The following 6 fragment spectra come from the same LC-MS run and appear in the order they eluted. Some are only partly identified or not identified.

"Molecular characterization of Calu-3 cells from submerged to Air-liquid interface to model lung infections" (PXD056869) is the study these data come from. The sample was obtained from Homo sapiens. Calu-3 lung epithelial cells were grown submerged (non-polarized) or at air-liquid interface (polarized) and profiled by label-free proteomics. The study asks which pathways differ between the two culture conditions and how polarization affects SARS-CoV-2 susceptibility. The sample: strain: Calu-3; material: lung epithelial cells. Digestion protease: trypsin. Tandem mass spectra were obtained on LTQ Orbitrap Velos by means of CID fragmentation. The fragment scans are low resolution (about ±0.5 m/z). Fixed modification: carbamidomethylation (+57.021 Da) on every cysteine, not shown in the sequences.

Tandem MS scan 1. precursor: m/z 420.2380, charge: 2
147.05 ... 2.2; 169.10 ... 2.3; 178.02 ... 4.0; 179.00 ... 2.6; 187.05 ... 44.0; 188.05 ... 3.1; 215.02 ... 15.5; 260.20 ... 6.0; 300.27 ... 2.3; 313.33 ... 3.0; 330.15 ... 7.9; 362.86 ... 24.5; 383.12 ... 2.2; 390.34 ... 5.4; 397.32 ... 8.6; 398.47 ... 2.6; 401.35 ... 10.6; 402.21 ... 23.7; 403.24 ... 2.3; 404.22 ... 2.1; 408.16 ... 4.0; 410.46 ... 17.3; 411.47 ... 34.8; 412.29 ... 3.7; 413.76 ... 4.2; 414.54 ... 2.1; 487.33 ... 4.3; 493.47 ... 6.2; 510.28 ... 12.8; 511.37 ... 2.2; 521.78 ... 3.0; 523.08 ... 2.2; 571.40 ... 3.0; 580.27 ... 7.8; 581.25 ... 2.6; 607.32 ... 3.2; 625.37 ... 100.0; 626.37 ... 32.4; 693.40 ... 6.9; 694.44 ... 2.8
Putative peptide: DVDLHLK
Confidence: 0.99
Share of listed intensity explained: 74% | Protein match: Neuroblast differentiation-associated protein AHNAK (AHNAK, Q09666)
Interpreted peaks:
y1: 147.05
y2: 260.20
y3: 397.32
y4: 510.28
y5: 625.37
y6++: 362.86
b2: 215.02
b3: 330.15
b5: 580.27
b6: 693.40
y5-H2O: 607.32
a2: 187.05
precursor-H2O++: 411.47
y3 M+1: 398.47
y4 M+1: 511.37
b5 M+1: 581.25
y5 M+1: 626.37
b6 M+1: 694.44

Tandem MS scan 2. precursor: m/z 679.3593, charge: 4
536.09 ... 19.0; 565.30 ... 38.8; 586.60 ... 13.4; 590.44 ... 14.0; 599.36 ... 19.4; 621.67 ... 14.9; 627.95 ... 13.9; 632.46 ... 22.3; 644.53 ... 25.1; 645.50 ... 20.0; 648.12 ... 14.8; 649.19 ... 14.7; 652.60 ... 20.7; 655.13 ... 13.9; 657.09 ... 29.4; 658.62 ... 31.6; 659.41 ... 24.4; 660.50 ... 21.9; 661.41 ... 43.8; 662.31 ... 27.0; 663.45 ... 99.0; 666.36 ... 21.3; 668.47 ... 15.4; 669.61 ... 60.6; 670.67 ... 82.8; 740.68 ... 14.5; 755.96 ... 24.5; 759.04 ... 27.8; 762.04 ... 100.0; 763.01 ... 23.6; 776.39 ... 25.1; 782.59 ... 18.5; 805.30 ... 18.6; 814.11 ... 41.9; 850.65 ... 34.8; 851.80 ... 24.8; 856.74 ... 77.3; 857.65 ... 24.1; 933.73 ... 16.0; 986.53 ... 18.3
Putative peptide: not identified

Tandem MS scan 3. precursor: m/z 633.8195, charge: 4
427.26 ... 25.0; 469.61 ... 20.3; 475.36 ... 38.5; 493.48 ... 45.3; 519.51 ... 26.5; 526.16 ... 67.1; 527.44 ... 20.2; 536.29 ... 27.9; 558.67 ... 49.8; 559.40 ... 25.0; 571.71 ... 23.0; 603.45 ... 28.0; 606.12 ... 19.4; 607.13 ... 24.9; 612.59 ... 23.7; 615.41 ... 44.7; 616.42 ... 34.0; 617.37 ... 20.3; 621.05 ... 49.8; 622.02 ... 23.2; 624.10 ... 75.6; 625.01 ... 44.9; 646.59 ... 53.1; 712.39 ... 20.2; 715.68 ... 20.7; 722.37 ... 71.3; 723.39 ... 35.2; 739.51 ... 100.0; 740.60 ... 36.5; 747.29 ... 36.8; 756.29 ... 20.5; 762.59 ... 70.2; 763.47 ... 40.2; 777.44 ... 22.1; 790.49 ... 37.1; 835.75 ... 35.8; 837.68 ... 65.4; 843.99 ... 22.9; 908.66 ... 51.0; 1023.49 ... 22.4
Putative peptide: none found

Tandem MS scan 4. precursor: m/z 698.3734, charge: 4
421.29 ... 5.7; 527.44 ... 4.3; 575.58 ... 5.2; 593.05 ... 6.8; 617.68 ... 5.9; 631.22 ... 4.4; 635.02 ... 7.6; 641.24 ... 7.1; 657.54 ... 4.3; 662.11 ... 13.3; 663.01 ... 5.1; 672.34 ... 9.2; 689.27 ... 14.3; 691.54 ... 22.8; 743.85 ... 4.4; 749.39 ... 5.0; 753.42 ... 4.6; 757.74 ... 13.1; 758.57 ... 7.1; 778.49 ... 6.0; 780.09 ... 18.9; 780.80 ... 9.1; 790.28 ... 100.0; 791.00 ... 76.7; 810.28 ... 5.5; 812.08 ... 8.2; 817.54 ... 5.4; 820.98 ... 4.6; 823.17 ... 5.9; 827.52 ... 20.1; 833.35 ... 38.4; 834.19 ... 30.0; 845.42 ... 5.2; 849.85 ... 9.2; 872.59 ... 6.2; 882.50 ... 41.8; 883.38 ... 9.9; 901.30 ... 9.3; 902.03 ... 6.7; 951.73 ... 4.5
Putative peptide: unassigned

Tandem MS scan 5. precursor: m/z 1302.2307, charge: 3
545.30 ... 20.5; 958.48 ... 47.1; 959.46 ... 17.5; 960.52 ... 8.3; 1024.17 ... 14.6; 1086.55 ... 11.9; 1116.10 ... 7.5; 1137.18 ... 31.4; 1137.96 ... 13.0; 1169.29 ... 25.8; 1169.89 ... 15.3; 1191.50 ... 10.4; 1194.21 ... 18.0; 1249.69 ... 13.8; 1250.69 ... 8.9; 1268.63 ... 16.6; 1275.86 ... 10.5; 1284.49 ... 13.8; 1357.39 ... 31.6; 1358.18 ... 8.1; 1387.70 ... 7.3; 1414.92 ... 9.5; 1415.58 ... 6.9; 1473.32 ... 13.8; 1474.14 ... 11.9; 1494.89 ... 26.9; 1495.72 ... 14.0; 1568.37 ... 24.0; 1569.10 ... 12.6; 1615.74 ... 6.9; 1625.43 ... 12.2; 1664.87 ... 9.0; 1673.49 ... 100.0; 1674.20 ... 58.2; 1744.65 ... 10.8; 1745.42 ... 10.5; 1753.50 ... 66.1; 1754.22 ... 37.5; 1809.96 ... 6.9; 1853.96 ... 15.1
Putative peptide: TPSICPLFCDYYN[+0.9840]PEGQCEWHYQPCGVPCLR
Confidence: 0.50
Alternatives: TPSICPLFCDYYNPEGQCEWHYQPCGVPCLR with an M+1 precursor, 0.15; TPSICPLFCDYYNPEGQ[+0.9840]CEWHYQPCGVPCLR, 0.15; TPSICPLFCDYYNPEGQCEWHYQ[+0.9840]PCGVPCLR, 0.10
Protein match: Mucin-5AC (MUC5AC, P98088) | Location: 1157-1187
Interpreted peaks (best match):
y4: 545.30
y8: 958.48
y9: 1086.55
y10: 1249.69
y16++: 1024.17
y18++: 1137.18
y20++: 1275.86
y21++: 1357.39
y22++: 1414.92
y23++: 1494.89
y24++: 1569.10
y25++: 1625.43
y26++: 1673.49
y26+++: 1116.10
y27++: 1753.50
y27+++: 1169.89
y29++: 1853.96
y30+++: 1268.63
b10: 1191.50
y26-H2O++: 1664.87
y27-H2O++: 1744.65
b13-NH3: 1615.74
y8 M+1: 959.46
y10 M+1: 1250.69

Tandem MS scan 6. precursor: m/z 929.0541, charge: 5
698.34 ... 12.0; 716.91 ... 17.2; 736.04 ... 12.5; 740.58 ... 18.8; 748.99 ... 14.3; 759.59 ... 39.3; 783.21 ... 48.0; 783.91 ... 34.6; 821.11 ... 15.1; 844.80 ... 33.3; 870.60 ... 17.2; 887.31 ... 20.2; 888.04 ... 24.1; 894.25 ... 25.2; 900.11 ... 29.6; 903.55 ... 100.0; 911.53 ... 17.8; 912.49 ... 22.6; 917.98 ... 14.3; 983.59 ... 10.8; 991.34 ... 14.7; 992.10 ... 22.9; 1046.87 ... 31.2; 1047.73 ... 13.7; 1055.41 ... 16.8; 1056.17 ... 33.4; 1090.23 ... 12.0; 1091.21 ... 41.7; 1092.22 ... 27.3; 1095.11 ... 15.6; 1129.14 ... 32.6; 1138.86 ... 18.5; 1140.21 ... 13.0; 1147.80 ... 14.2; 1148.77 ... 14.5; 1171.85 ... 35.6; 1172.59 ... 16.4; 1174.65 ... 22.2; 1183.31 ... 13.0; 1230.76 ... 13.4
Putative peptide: KHEAFESDLAAHQDRVEQIAAIAQELNELDYYDSHNVNTR with an M+1 precursor
Confidence: 0.75
Alternatives: KHEAFESDLAAHQDRVEQ[+0.9840]IAAIAQELNELDYYDSHNVNTR, 0.05
Interpreted peaks (best match):
y6: 740.58
y12++: 748.99
y14++: 870.60
y18++: 1091.21
y20++: 1183.31
y30+++: 1171.85
b18++: 1046.87
b20++: 1138.86
b20+++: 759.59
b22++: 1230.76